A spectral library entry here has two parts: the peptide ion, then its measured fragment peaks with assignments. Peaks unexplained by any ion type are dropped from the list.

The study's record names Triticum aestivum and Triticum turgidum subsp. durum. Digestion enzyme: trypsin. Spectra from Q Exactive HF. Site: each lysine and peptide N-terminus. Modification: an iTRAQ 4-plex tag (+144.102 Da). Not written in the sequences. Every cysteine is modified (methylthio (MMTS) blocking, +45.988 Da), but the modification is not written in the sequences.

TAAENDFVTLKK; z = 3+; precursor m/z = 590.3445
Mz = 120.0806; rel_int = 544; assignment = imm. F / Mz = 145.1091; rel_int = 500; assignment = cleaved tag / Mz = 215.1405; rel_int = 97; assignment = TL internal / Mz = 246.1577; rel_int = 126; assignment = b1 / Mz = 291.2142; rel_int = 489; assignment = y1
Mz = 338.7498; rel_int = 94; assignment = y3^2+ / Mz = 388.2256; rel_int = 123; assignment = b3 / Mz = 438.8074; rel_int = 146; assignment = y5^2+ / Mz = 517.2737; rel_int = 221; assignment = b4 / Mz = 563.4119; rel_int = 424; assignment = y2
Mz = 676.4929; rel_int = 274; assignment = y3 / Mz = 746.3433; rel_int = 972; assignment = b6 / Mz = 777.5393; rel_int = 999; assignment = y4 / Mz = 876.6122; rel_int = 207; assignment = y5 / Mz = 893.4051; rel_int = 271; assignment = b7
Mz = 1023.6791; rel_int = 398; assignment = y6 / Mz = 1523.8820; rel_int = 257; assignment = y11
Confidence: very strong, 99%

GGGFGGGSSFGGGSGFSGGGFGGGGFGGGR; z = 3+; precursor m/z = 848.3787
Mz = 120.0805; rel_int = 623; assignment = imm. F / Mz = 316.1747; rel_int = 80; assignment = b3 / Mz = 346.1835; rel_int = 145; assignment = y4 / Mz = 463.2422; rel_int = 113; assignment = b4 / Mz = 520.2654; rel_int = 87; assignment = b5
Mz = 577.2854; rel_int = 97; assignment = b6 / Mz = 607.2907; rel_int = 153; assignment = y7 / Mz = 634.3047; rel_int = 164; assignment = b7 / Mz = 664.3122; rel_int = 139; assignment = y8 / Mz = 703.3276; rel_int = 119; assignment = b8-H2O
Mz = 721.3344; rel_int = 973; assignment = b8 / Mz = 790.3601; rel_int = 279; assignment = b9-H2O / Mz = 808.3670; rel_int = 190; assignment = b9 / Mz = 868.4021; rel_int = 127; assignment = y10 / Mz = 925.4246; rel_int = 132; assignment = y11
Mz = 937.4224; rel_int = 78; assignment = b10-H2O / Mz = 955.4385; rel_int = 152; assignment = b10 / Mz = 982.4449; rel_int = 297; assignment = y12 / Mz = 1012.4670; rel_int = 88; assignment = b11 / Mz = 1039.4606; rel_int = 351; assignment = y13
Mz = 1069.4749; rel_int = 84; assignment = b12 / Mz = 1126.4929; rel_int = 999; assignment = b13 / Mz = 1213.5421; rel_int = 94; assignment = b14 / Mz = 1270.5515; rel_int = 111; assignment = b15 / Mz = 1330.5756; rel_int = 125; assignment = y16
Mz = 1417.6024; rel_int = 145; assignment = b16
Confidence: very strong, 99%